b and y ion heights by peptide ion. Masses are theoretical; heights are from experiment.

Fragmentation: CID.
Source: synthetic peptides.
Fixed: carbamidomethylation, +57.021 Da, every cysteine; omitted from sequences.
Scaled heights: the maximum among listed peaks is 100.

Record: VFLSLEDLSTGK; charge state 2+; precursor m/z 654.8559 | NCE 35
204.1343/3 [y2] | 247.1441/38 [b2] | 305.1819/12 [y3] |
360.2282/16 [b3] | 375.1874/1 [y7^2] | 392.2140/31 [y4] |
431.7295/1 [y8^2] | 447.2602/10 [b4] | 475.2455/1 [y9^2] |
505.2980/9 [y5] | 531.7875/28 [y10^2] | 560.3442/19 [b5] |
605.3217/7 [y11^2] | 620.3250/23 [y6] | 689.3868/8 [b6] |
749.3676/75 [y7] | 804.4138/8 [b7] | 862.4517/36 [y8] |
917.4979/23 [b8] | 949.4836/95 [y9] | 1004.5299/8 [b9] |
1062.5677/100 [y10] | 1105.5775/2 [b10] | 1162.5990/2 [b11] |
1209.6361/4 [y11]

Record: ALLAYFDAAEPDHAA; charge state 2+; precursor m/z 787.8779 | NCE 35
298.1510/8 [y3] | 298.2125/8 [b3] | 355.6588/1 [y7^2] |
369.2496/6 [b4] | 391.1774/1 [y8^2] | 413.1779/2 [y4] |
510.2307/90 [y5] | 522.2251/1 [y10^2] | 532.3130/9 [b5] |
603.7567/4 [y11^2] | 639.2733/39 [y6] | 639.2753/39 [y12^2] |
679.3813/13 [b6] | 695.8173/18 [y13^2] | 707.8355/15 [b13^2] |
710.3104/19 [y7] | 743.3541/58 [b14^2] | 752.3594/19 [y14^2] |
781.3475/2 [y8] | 794.4083/2 [b7] | 865.4454/15 [b8] |
896.3745/18 [y9] | 936.4825/40 [b9] | 1043.4429/29 [y10] |
1065.5251/100 [b10] | 1162.5779/1 [b11] | 1206.5062/20 [y11] |
1277.5433/9 [y12] | 1277.6049/9 [b12] | 1390.6273/2 [y13] |
1414.6637/1 [b13] | 1485.7009/1 [b14]

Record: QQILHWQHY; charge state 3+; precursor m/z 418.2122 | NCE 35
160.0737/1 [y2^2] | 182.0812/16 [y1] | 224.1030/1 [y3^2] |
257.1244/2 [b2] | 310.6794/3 [b5^2] | 317.1426/6 [y4^2] |
319.1401/5 [y2] | 370.2085/2 [b3] | 385.6721/42 [y5^2] |
403.7190/2 [b6^2] | 442.2141/81 [y6^2] | 447.1987/4 [y3] |
467.7483/1 [b7^2] | 483.2926/1 [b4] | 498.7561/100 [y7^2] |
536.2778/25 [b8^2] | 562.7855/4 [y8^2] | 620.3515/2 [b5] |
633.2780/17 [y4] | 770.3369/2 [y5] | 806.4308/1 [b6] |
883.4210/1 [y6] | 934.4894/1 [b7]

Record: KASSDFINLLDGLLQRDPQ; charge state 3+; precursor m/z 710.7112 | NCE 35
200.1394/1 [b2] | 244.1292/7 [y2] | 245.1188/1 [b5^2] |
258.1323/1 [y4^2] | 287.1714/1 [b3] | 322.1616/1 [y5^2] |
359.1561/4 [y3] | 374.2034/1 [b4] | 375.1951/1 [b7^2] |
378.7036/2 [y6^2] | 432.2165/1 [b8^2] | 435.2456/1 [y7^2] |
463.7563/1 [y8^2] | 488.7585/1 [b9^2] | 489.2303/1 [b5] |
515.2573/11 [y4] | 521.2698/1 [y9^2] | 545.3006/1 [b10^2] |
602.8140/2 [b11^2] | 631.3248/3 [b12^2] | 634.3539/1 [y11^2] |
636.2988/1 [b6] | 643.3158/16 [y5] | 687.8668/8 [b13^2] |
691.3754/1 [y12^2] | 744.4089/12 [b14^2] | 749.3828/1 [b7] |
756.3999/7 [y6] | 808.4381/9 [b15^2] | 821.4516/1 [y14^2] |
863.4258/1 [b8] | 869.4839/1 [y7] | 886.4887/33 [b16^2] |
922.4811/1 [y16^2] | 926.5054/1 [y8] | 944.0021/100 [b17^2] |
965.9971/1 [y17^2] | 976.5098/1 [b9] | 992.5286/6 [b18^2] |
1001.5156/1 [y18^2] | 1041.5323/1 [y9] | 1089.5939/1 [b10] |
1154.6165/1 [y10] | 1204.6208/1 [b11] | 1261.6423/1 [b12] |
1267.7004/1 [y11] | 1374.7263/1 [b13] | 1381.7434/1 [y12] |
1487.8104/1 [b14] | 1615.8690/1 [b15]

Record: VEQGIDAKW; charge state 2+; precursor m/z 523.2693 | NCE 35
205.0972/39 [y1] | 229.1183/67 [b2] | 260.1317/1 [y4^2] |
316.6738/1 [y5^2] | 333.1921/41 [y2] | 345.1845/1 [y6^2] |
357.1768/34 [b3] | 404.2292/58 [y3] | 409.2138/75 [y7^2] |
414.1983/15 [b4] | 421.2243/5 [b8^2] | 473.7351/9 [y8^2] |
527.2824/6 [b5] | 632.3402/17 [y5] | 642.3093/31 [b6] |
689.3617/100 [y6] | 713.3464/33 [b7] | 817.4203/84 [y7] |
841.4414/68 [b8] | 946.4629/9 [y8]

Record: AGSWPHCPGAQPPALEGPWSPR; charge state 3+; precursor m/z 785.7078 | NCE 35
272.1717/4 [y2] | 273.1452/1 [y4^2] | 318.6481/1 [b6^2] |
321.6715/2 [y5^2] | 350.1823/1 [y6^2] | 359.2037/6 [y3] |
402.1772/2 [b4] | 447.1898/2 [b8^2] | 471.2456/2 [y8^2] |
475.7005/2 [b9^2] | 499.2299/2 [b5] | 511.2191/5 [b10^2] |
545.2831/7 [y4] | 555.2905/3 [y10^2] | 575.2484/13 [b11^2] |
603.8170/100 [y11^2] | 623.7747/6 [b12^2] | 636.2889/5 [b6] |
642.3358/9 [y5] | 672.3011/14 [b13^2] | 699.3573/28 [y6] |
703.3647/3 [y13^2] | 707.8197/4 [b14^2] | 731.8755/3 [y14^2] |
764.3617/18 [b15^2] | 780.4019/1 [y15^2] | 796.3195/8 [b7] |
828.3999/19 [y7] | 828.8830/19 [b16^2] | 857.3937/8 [b17^2] |
860.4172/4 [y16^2] | 893.3723/2 [b8] | 905.9201/2 [b18^2] |
941.4839/5 [y8] | 950.3937/2 [b9] | 977.4730/4 [y18^2] |
998.9598/1 [b19^2] | 1012.5211/6 [y9] | 1021.4308/7 [b10] |
1042.4758/6 [b20^2] | 1070.5127/2 [y19^2] | 1091.0022/6 [b21^2] |
1109.5739/7 [y10] | 1114.0287/3 [y20^2] | 1149.4894/55 [b11] |
1206.6266/18 [y11] | 1246.5422/1 [b12] | 1334.6852/1 [y12] |
1343.5950/1 [b13] | 1405.7223/2 [y13]

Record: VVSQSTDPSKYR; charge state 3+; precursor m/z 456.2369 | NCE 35
175.1190/1 [y1] | 199.1441/7 [b2] | 277.1583/1 [y4^2] |
286.1761/1 [b3] | 325.6847/7 [y5^2] | 338.1823/1 [y2] |
383.1981/1 [y6^2] | 414.2347/1 [b4] | 433.7220/2 [y7^2] |
466.2773/1 [y3] | 477.2380/4 [y8^2] | 501.2667/1 [b5] |
515.2642/1 [b10^2] | 541.2673/3 [y9^2] | 553.3093/1 [y4] |
584.7833/100 [y10^2] | 596.7958/1 [b11^2] | 602.3144/1 [b6] |
634.3175/4 [y11^2] | 650.3621/1 [y5] | 717.3414/2 [b7] |
765.3890/1 [y6] | 814.3941/1 [b8] | 901.4261/1 [b9] |
953.4687/1 [y8]

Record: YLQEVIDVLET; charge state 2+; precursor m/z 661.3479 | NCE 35
249.1081/2 [y2] | 277.1547/1 [b2] | 362.1922/3 [y3] |
405.2133/2 [b3] | 461.2606/1 [y4] | 534.2559/2 [b4] |
576.2875/25 [y5] | 633.3243/100 [b5] | 689.3716/3 [y6] |
746.4083/29 [b6] | 788.4400/1 [y7] | 861.4352/2 [b7] |
917.4826/1 [y8] | 960.5037/7 [b8] | 1045.5411/1 [y9] |
1073.5878/4 [b9] | 1202.6304/3 [b10]

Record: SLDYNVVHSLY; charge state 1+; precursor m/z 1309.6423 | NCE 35
382.1973/1 [y3] | 479.2137/1 [b4] | 519.2562/43 [y4] |
593.2566/2 [b5] | 618.3246/15 [y5] | 692.3250/13 [b6] |
717.3930/5 [y6] | 791.3934/9 [b7] | 831.4359/5 [y7] |
928.4523/84 [b8] | 994.4993/29 [y8] | 1015.4843/93 [b9] |
1109.5262/11 [y9] | 1128.5684/100 [b10] | 1222.6102/1 [y10]

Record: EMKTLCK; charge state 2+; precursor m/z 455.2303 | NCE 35
147.1128/26 [y1] | 261.0904/2 [b2] | 261.1412/2 [y4^2] |
302.1622/2 [b5^2] | 307.1435/4 [y2] | 325.1887/7 [y5^2] |
382.1775/10 [b6^2] | 389.1853/12 [b3] | 390.7090/10 [y6^2] |
420.2275/19 [y3] | 490.2330/3 [b4] | 521.2752/47 [y4] |
603.3171/4 [b5] | 649.3702/100 [y5] | 763.3477/31 [b6] |
780.4106/32 [y6]

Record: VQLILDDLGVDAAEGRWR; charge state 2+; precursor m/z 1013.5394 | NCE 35
341.2183/7 [b3] | 361.1983/3 [y2] | 454.3024/6 [b4] |
517.2994/1 [y3] | 530.2701/1 [y9^2] | 558.7809/2 [y10^2] |
567.3865/5 [b5] | 574.3209/18 [y4] | 615.3229/73 [y11^2] |
672.8364/80 [y12^2] | 682.4134/5 [b6] | 703.3634/2 [y5] |
730.3499/3 [y13^2] | 774.4006/3 [y6] | 786.8919/4 [y14^2] |
797.4404/11 [b7] | 833.4440/1 [b16^2] | 843.4339/3 [y15^2] |
845.4377/100 [y7] | 899.9760/12 [y16^2] | 910.5244/7 [b8] |
926.4836/3 [b17^2] | 960.4646/10 [y8] | 964.0052/2 [y17^2] |
967.5459/6 [b9] | 1059.5330/1 [y9] | 1066.6143/6 [b10] |
1116.5544/6 [y10] | 1181.6412/11 [b11] | 1229.6385/43 [y11] |
1252.6783/1 [b12] | 1323.7155/1 [b13] | 1344.6655/13 [y12] |
1452.7581/2 [b14] | 1459.6924/2 [y13] | 1509.7795/1 [b15] |
1572.7765/1 [y14] | 1665.8806/5 [b16] | 1685.8606/1 [y15] |
1798.9446/1 [y16] | 1851.9600/5 [b17]

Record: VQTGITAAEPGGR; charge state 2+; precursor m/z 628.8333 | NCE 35
228.1343/22 [b2] | 232.1404/1 [y2] | 289.1619/1 [y3] |
329.1694/8 [y7^2] | 329.1819/8 [b3] | 386.2034/100 [b4] |
386.2146/100 [y4] | 436.2352/3 [y9^2] | 499.2875/41 [b5] |
515.2573/61 [y5] | 515.2698/61 [y11^2] | 579.2991/8 [y12^2] |
586.2944/55 [y6] | 600.3351/18 [b6] | 657.3315/35 [y7] |
671.3723/21 [b7] | 742.4094/21 [b8] | 758.3792/94 [y8] |
871.4520/70 [b9] | 871.4632/70 [y9] | 928.4847/29 [y10] |
968.5048/1 [b10] | 1025.5262/1 [b11] | 1029.5323/85 [y11] |
1082.5476/2 [b12]

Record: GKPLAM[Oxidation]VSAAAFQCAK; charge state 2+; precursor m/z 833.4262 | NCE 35
283.1765/1 [b3] | 378.1806/3 [y3] | 396.2605/1 [b4] |
467.2976/3 [b5] | 477.2291/1 [y9^2] | 506.2391/3 [y4] |
507.2761/1 [b11^2] | 580.8102/1 [b12^2] | 600.2810/1 [y11^2] |
614.3331/2 [b6] | 635.7996/2 [y12^2] | 653.3076/8 [y5] |
692.3416/1 [y13^2] | 713.4014/7 [b7] | 724.3447/10 [y6] |
740.8680/100 [y14^2] | 760.3734/2 [b15^2] | 795.3818/13 [y7] |
800.4335/8 [b8] | 804.9155/7 [y15^2] | 866.4189/9 [y8] |
871.4706/4 [b9] | 942.5077/4 [b10] | 953.4509/27 [y9] |
1013.5448/5 [b11] | 1052.5193/14 [y10] | 1160.6133/5 [b12] |
1199.5547/12 [y11] | 1270.5918/8 [y12] | 1288.6719/4 [b13] |
1383.6759/1 [y13] | 1448.7025/1 [b14] | 1480.7286/6 [y14] |
1519.7396/1 [b15]